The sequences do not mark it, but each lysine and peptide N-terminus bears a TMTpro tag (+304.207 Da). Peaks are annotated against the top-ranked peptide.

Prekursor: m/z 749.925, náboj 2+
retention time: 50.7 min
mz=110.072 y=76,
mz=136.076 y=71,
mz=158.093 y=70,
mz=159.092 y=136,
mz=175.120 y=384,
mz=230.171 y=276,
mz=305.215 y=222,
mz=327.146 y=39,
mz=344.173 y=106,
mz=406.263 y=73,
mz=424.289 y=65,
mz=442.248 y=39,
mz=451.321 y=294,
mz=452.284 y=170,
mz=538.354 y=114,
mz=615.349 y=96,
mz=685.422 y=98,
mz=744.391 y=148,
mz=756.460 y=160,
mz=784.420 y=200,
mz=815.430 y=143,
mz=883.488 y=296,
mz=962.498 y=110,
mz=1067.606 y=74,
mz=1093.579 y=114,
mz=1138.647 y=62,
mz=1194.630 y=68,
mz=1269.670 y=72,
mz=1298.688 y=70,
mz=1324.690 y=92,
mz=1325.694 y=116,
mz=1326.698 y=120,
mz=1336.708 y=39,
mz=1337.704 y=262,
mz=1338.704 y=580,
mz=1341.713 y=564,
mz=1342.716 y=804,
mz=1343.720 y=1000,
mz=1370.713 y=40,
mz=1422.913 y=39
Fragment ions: 136.076: Imm-Y, 158.093: y1-NH3, 159.092: Imm-W, 175.120: y1, 305.215: tag ion, 344.173: y2-NH3, 406.263: b1, 442.248: LAAW internal, 784.420: b5, 883.488: b6, 1067.606: b8, 1093.579: y10, 1138.647: b9
Best hit: TGTYGVLAAWR
Estimated probability: 99%
Lower-ranked matches: none
Chemical formula: C63[13C]7H108N16[15N]2O18
Bonds covered: 6 of 10
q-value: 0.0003
From protein: Intercellular adhesion molecule 2 (Icam2, P35330)
Taxon: Mus musculus
Measured neutral mass: 1497.835 Da
Order not fixed by the main ion series: G2-G5, L7-A8
Probable second peptide in the scan: FYEAFSK/2 at m/z 750.43, with 451.321: y1, 538.354: y2, 615.349: b2, 685.422: y3, 744.391: b3, 756.460: y4, 815.430: b4, 962.498: b5

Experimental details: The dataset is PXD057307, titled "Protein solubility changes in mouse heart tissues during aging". The biological source of the sample is Mus musculus. Conditions of this sample: material: heart tissue; fraction: 31. Enzyme: trypsin. Fragmentation by HCD; spectra measured on Q Exactive HF.